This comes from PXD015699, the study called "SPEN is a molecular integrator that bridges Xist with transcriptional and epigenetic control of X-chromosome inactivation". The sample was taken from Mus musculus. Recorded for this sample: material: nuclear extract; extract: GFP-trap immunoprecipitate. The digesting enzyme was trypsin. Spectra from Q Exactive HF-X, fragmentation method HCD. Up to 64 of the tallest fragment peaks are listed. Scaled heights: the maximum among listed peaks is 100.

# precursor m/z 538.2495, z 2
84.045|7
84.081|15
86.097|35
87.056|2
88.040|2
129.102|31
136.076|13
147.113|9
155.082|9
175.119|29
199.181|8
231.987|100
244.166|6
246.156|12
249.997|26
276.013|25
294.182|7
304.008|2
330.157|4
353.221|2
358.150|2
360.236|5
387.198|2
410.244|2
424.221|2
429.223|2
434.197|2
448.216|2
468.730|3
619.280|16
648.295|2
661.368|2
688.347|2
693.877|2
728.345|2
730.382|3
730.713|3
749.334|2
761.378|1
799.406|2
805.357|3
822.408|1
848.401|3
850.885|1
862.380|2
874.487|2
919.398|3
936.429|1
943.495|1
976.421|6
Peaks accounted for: y1 +R 175.119, y2 +A 246.156, y4 +SD 448.216, y6 +GN 619.280, y7 +W 805.357, y8 +G 862.380, y9 +G 919.398, y10 +G 976.421, a2 129.102, internal-WGN 358.150, Imm-N 87.056, Imm-D 88.040
Top candidate: VGGGWGNSDAR
How sure: 99%
Lower-ranked matches: nothing close
Calculated mass: 1074.4843 Da
Precursor error: +0.2 ppm
Bonds covered: 8 of 10
Protein: Trinucleotide repeat-containing gene 6A protein (Tnrc6a, Q3UHK8)
Residues: 1689-1699
Protein's organism: Mus musculus
Neutral mass: 1074.484 Da